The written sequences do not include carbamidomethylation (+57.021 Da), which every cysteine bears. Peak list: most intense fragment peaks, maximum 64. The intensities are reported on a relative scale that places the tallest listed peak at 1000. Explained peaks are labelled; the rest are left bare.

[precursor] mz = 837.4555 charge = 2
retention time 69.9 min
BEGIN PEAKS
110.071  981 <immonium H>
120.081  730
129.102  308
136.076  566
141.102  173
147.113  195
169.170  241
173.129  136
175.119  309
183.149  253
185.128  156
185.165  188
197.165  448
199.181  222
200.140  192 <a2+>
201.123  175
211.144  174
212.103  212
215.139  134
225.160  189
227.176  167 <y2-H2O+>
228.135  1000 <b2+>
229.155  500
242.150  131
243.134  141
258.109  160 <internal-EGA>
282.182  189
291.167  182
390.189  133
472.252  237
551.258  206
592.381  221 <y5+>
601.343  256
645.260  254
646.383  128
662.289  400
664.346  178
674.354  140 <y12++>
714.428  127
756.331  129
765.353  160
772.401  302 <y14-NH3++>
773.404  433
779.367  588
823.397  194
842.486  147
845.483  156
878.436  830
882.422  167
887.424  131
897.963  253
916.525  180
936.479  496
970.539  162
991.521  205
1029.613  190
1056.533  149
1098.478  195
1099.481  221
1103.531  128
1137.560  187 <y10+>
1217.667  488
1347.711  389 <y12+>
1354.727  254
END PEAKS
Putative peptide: LNVPLCEGAQPLHII (40%); alternatively something unlisted (60%)
Neutral mass: 1672.896 Da

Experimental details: Organism of origin: Dehalobacter restrictus. enzyme=trypsin. The fragmentation method was HCD, and the measurements were made on Orbitrap Exploris 480.